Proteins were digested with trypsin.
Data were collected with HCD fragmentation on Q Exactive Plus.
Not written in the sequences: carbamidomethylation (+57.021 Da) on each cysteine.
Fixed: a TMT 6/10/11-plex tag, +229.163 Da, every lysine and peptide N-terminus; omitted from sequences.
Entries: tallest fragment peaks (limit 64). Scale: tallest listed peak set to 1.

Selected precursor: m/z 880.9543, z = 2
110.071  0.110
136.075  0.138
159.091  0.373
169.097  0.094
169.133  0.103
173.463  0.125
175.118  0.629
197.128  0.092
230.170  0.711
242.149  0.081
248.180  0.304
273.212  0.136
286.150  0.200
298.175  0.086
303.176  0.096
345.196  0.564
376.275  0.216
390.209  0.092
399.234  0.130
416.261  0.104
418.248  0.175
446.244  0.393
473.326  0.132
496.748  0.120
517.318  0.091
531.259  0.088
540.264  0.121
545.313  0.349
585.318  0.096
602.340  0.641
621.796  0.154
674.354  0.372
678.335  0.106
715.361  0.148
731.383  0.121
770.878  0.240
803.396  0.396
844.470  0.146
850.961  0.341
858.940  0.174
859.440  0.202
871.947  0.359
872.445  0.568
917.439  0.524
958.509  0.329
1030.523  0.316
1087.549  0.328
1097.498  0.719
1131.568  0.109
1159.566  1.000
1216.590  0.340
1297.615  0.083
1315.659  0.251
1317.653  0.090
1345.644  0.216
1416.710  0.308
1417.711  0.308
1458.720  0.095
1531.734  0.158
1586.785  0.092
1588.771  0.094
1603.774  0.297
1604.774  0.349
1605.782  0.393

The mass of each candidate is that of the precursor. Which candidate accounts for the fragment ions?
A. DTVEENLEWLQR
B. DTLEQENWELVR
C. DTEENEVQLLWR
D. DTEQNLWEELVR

Best fit: A

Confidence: 99%
Peak assignments: imm. W (159.09), y1+ (175.12), tag ion (230.17), int. LQ (242.15), y2-NH3+ (286.15), y2+ (303.18), b1+ (345.20), y3-NH3+ (399.23), y3+ (416.26), a2+ (418.25), b2+ (446.24), a3+ (517.32), b3+ (545.31), y4-NH3+ (585.32), y4+ (602.34), b4+ (674.35), y5+ (731.38), b5+ (803.40), y6+ (844.47), precursor-H2O++ (871.95), precursor-NH3++ (872.45), b6+ (917.44), y7+ (958.51), b7+ (1030.52), y8+ (1087.55), a8+ (1131.57), b8+ (1159.57), y9+ (1216.59), y10+ (1315.66), a9+ (1317.65), b9+ (1345.64), y11+ (1416.71), y11+ iso1 (1417.71), b10+ (1458.72), b11+ (1586.79)